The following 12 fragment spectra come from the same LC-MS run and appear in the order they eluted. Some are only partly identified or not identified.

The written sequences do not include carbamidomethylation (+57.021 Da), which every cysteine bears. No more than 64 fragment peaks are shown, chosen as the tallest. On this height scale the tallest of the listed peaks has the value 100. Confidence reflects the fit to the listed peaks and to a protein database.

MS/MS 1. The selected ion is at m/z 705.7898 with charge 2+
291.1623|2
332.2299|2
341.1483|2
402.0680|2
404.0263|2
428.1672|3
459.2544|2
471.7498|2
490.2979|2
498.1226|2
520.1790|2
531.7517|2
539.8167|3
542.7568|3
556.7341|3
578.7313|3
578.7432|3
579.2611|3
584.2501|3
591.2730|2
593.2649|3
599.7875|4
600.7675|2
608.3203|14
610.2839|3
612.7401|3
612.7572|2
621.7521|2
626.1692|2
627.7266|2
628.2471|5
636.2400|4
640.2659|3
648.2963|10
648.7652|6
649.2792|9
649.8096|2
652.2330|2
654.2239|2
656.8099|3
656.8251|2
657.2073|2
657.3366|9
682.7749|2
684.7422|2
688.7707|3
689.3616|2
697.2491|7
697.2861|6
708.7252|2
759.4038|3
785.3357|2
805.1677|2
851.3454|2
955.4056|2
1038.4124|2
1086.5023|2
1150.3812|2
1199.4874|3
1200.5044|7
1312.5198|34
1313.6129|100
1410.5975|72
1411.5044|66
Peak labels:
b6	697.2491
parent-NH3(2+)	697.2861
parent-H3PO4(2+)	656.8099
y3	332.2299
b4	498.1226
y5	490.2979
Ranked matches:
#1 S[+79.9663]ENSAKS[+79.9663]GSAGKK (doubtful)
Neutral mass: 1409.565 Da

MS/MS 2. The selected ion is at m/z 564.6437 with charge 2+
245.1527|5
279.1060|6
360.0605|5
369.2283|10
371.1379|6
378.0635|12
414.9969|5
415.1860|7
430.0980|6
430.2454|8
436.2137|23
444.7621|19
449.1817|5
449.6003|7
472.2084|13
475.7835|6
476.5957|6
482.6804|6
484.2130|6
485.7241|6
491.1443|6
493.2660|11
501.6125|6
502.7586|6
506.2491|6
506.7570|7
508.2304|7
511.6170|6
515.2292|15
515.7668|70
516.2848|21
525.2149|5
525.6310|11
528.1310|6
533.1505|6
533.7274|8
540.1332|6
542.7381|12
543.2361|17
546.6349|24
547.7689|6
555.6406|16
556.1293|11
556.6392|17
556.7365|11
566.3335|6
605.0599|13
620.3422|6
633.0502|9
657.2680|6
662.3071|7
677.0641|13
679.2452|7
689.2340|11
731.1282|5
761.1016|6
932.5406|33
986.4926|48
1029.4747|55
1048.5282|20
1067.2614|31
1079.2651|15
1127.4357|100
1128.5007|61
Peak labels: no ion series assigned
Ranked matches: no reliable match
Neutral mass: 1127.273 Da

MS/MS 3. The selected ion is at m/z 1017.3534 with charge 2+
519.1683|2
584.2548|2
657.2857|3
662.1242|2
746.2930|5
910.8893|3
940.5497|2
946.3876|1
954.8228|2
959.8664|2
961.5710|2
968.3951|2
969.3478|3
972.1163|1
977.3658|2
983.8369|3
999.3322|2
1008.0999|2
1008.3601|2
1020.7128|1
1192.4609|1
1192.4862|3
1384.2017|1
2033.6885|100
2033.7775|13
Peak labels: no ion series assigned
Ranked matches: unassigned
Neutral mass: 2032.692 Da

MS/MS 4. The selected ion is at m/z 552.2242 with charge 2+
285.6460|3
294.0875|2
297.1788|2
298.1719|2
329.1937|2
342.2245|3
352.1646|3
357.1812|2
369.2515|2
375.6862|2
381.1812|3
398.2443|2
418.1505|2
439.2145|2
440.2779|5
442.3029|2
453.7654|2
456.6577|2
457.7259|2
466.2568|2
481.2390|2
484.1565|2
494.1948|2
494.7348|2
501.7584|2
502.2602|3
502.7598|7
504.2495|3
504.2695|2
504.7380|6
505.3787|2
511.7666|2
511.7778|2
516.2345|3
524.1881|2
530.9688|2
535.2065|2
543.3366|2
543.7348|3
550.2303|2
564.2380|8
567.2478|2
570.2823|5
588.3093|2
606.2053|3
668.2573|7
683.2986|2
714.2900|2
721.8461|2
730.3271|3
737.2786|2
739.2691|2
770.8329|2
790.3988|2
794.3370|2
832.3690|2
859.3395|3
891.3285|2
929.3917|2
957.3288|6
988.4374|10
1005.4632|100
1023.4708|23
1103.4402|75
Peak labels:
parent	1103.4402
b5	668.2573
b7	957.3288
b5-H3PO4	570.2823
b5-H3PO4(2+)	285.6460
b7-H3PO4	859.3395
y4	550.2303
Ranked matches:
#1 RMS[+79.9663]VNCEK (leaning)
Neutral mass: 1102.434 Da

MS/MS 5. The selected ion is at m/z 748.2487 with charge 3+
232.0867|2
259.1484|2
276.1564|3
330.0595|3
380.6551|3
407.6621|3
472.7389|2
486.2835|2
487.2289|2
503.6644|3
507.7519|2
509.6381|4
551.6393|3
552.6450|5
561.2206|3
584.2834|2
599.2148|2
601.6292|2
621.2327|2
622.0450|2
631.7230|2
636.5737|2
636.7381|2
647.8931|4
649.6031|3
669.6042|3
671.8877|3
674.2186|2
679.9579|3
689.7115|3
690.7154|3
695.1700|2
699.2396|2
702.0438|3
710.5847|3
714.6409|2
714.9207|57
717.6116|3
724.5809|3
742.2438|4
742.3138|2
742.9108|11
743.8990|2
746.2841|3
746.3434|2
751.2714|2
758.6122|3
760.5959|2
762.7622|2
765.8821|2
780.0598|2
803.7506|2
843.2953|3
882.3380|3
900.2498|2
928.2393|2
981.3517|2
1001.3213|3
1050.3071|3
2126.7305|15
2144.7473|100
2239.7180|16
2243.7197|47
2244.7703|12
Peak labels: no ion series assigned
Ranked matches: no reliable match
Neutral mass: 2241.724 Da

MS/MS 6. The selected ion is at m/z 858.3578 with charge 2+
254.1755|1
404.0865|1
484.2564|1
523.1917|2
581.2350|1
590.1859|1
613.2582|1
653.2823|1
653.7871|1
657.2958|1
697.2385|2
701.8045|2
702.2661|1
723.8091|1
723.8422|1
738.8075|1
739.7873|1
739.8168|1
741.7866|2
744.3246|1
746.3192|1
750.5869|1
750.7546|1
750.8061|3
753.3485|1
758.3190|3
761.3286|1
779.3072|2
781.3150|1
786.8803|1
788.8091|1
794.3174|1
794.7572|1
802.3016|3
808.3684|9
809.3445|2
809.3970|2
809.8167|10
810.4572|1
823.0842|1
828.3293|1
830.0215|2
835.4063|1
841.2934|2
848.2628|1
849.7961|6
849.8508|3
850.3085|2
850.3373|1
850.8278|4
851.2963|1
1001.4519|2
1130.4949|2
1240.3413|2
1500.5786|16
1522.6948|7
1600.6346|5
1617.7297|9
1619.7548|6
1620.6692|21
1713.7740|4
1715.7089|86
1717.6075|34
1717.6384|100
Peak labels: no ion series assigned
Ranked matches: unassigned
Neutral mass: 1714.701 Da

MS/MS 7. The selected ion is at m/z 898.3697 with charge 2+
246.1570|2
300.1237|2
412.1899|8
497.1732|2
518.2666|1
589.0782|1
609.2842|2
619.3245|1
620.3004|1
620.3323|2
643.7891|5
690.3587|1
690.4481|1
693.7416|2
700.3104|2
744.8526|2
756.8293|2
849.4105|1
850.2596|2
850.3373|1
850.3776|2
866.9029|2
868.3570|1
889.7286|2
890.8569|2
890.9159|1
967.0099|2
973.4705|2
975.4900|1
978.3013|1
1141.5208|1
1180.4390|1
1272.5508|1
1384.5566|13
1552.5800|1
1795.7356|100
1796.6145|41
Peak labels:
parent	1795.7356
b11	1384.5566
y3	412.1899
b11-H3PO4(2+)	643.7891
Ranked matches:
#1 LRDGTRS[+79.9663]Y[+79.9663]FGAFM[+15.9949]V (doubtful)
#2 LRDGT[+79.9663]RS[+79.9663]YFGAFM[+15.9949]V (doubtful)
#3 LRDGT[+79.9663]RSY[+79.9663]FGAFM[+15.9949]V (doubtful)
Neutral mass: 1794.725 Da

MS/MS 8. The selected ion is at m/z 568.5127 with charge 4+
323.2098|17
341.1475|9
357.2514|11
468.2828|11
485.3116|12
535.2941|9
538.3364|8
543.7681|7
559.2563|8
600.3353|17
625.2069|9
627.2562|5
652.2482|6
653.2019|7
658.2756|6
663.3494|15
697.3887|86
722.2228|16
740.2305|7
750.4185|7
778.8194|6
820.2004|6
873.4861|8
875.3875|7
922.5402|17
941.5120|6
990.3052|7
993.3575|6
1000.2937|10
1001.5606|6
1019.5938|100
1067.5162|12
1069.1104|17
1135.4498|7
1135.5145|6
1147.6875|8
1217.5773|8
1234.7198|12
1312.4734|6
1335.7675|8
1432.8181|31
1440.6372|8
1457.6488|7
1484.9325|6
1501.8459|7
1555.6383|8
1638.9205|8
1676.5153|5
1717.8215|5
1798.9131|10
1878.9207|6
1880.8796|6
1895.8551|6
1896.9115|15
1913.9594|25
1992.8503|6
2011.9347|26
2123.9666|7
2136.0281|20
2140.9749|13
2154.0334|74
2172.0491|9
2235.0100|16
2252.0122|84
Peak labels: no ion series assigned
Ranked matches: none found
Neutral mass: 2270.022 Da

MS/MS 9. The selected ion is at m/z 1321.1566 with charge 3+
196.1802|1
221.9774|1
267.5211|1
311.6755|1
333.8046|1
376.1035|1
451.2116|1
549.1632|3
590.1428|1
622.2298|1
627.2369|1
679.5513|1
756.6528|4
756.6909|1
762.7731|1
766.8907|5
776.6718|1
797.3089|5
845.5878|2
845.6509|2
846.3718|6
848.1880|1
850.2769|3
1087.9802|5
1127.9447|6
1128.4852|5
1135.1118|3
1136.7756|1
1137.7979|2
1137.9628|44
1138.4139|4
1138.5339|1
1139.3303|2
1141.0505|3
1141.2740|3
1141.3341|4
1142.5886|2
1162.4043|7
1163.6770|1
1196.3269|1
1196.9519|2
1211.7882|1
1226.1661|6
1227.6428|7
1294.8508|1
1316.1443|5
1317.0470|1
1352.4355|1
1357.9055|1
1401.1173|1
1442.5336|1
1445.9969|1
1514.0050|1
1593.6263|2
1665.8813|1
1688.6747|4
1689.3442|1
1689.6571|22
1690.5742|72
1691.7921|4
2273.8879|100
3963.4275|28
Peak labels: no ion series assigned
Ranked matches: unassigned
Neutral mass: 3960.448 Da

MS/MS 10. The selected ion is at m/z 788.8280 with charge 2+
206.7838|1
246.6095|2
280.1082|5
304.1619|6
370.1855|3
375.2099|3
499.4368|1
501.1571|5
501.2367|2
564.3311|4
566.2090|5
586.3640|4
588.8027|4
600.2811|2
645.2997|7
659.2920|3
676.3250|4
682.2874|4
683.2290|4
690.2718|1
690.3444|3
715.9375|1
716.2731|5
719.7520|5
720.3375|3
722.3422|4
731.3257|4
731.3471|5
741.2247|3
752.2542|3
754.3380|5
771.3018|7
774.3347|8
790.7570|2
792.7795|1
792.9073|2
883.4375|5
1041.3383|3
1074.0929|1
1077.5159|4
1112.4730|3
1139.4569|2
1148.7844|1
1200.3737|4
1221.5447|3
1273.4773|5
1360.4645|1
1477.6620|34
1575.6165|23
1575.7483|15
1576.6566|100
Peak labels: no ion series assigned
Ranked matches: not identified
Neutral mass: 1575.641 Da

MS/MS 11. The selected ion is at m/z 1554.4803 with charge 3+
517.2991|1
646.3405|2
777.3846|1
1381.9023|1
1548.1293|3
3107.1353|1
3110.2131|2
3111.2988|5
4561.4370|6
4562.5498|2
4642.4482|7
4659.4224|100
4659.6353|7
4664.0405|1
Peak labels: no ion series assigned
Ranked matches: unassigned
Neutral mass: 4660.419 Da

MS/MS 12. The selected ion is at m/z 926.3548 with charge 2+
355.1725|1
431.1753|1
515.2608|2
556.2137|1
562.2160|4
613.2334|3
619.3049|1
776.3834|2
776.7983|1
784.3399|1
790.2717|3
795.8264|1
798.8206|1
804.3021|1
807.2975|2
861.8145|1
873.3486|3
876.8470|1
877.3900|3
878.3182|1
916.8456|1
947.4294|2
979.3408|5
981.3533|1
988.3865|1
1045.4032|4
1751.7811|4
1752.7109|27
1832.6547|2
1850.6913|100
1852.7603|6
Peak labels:
b11	979.3408
b7	562.2160
y10	1045.4032
y8	873.3486
b9-NH3	790.2717
y6	613.2334
y6-H3PO4	515.2608
b9	807.2975
y10-H3PO4	947.4294
b6	431.1753
y5	556.2137
y9	988.3865
Ranked matches:
#1 MGGGGAMNMGDPYGS[+79.9663]GGQK (fairly confident)
PTMs: phosphorylation on S15
Neutral mass: 1850.695 Da

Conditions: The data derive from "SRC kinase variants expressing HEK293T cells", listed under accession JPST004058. The biological source of the sample is Homo sapiens. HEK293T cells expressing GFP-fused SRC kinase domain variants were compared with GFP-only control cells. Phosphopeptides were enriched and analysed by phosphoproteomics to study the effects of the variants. Protease used: trypsin.